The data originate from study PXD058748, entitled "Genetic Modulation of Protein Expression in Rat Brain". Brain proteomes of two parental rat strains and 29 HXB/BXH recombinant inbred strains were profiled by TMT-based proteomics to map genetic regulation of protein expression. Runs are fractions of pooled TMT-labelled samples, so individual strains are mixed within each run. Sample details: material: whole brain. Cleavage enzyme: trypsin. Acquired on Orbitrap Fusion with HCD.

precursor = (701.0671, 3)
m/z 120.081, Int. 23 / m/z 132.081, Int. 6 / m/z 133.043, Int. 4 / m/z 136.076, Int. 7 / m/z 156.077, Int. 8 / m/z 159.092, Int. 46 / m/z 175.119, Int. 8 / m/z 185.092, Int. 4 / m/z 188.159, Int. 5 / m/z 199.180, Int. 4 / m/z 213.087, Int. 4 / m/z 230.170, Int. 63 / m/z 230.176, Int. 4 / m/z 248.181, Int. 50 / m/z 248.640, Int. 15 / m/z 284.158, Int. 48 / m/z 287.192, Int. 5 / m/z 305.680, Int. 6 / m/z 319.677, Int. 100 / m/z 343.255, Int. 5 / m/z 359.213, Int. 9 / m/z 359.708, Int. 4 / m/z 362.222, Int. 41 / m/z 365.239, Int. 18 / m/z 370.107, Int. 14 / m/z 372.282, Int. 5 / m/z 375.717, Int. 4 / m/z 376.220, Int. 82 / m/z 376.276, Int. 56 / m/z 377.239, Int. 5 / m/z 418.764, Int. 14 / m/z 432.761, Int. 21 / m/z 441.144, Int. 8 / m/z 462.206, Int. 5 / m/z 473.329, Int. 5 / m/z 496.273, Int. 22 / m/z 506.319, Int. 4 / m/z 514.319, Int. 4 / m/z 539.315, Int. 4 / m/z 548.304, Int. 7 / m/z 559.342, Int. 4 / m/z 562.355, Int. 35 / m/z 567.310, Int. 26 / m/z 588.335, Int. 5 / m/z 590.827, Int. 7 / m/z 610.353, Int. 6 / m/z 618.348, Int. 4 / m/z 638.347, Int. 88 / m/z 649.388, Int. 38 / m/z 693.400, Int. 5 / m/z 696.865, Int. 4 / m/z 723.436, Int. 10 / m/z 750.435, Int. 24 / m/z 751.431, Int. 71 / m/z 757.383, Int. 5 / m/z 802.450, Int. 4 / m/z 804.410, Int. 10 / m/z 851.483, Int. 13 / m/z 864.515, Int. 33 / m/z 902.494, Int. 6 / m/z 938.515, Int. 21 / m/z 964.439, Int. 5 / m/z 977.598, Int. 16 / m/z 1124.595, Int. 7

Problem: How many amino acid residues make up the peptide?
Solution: 14 residues in total.

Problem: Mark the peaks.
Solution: imm. W = 159.092 | intact tag = 230.170 | b2++ = 248.640 | b3++ = 284.158 | b4++ = 319.677 | b1+ = 359.213 | y4++ = 375.717 | b5++ = 376.220 | y1+ = 376.276 | b6++ = 432.761 | b2+ = 496.273 | a3+ = 539.315 | y2+ = 562.355 | b3+ = 567.310 | a4+ = 610.353 | b4+ = 638.347 | y3+ = 649.388 | a5+ = 723.436 | y4+ = 750.435 | b5+ = 751.431 | y5+ = 851.483 | b6+ = 864.515 | y6+ = 938.515 | b7+ = 977.598 | y7+ = 1124.595

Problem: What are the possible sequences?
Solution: [TMT6plex]-EHAAIILWSTTSWK[TMT6plex] [99%]

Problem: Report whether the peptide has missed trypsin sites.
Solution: There are none.

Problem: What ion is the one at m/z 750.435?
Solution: It is y4+ at m/z 750.435: the last 4 residues (TSWK), charge 1+.

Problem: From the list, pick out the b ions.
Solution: b1, b2, b3, b4, b5, b6 and b7.